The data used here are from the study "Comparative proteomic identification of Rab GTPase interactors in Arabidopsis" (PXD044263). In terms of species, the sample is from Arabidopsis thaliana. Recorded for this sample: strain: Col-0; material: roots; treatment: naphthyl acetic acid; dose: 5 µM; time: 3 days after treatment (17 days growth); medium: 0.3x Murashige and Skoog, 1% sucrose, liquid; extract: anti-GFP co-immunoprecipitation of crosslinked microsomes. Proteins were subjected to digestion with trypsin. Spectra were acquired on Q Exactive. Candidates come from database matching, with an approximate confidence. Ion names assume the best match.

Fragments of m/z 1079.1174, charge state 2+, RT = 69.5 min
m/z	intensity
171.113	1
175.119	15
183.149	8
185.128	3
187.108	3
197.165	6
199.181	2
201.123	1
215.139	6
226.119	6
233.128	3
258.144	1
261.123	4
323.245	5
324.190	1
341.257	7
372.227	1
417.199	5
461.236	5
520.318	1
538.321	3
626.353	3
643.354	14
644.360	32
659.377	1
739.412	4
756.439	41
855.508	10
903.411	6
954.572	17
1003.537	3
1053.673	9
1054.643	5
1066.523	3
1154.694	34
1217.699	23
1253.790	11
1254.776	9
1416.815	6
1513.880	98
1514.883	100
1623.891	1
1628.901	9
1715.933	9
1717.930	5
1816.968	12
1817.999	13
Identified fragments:
175.119,y1 +R
659.377,y6
756.439,y7 +P
855.508,y8 +V
954.572,y9 +V
1154.694,y11 +TV
1416.815,y13 +YV
1513.880,y14 +P
1628.901,y15 +D
1715.933,y16 +S
1816.968,y17 +T
341.257,b3 +KVI
644.360,b6 +TSD
1003.537,b9 +PYV
739.412,y7-NH3
323.245,b3-H2O
626.353,b6-H2O
643.354,b12-NH3^2
185.128,internal LA
201.123,internal VT
215.139,internal IT
226.119,internal PQ
233.128,internal PY-CO
261.123,internal PY
417.199,internal ITSD
1514.883,y14 13C
Peptide call: KVITSDPYVTVVVPQATLAR
Certainty: very high, 99%
Modified residues: none | Formula: C98H165N25O29 | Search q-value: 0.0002 | Precursor neutral mass: 2156.220 Da | Residues whose order the peaks leave open: K1-I3, Y8-V9, T10-V11, Q15-A19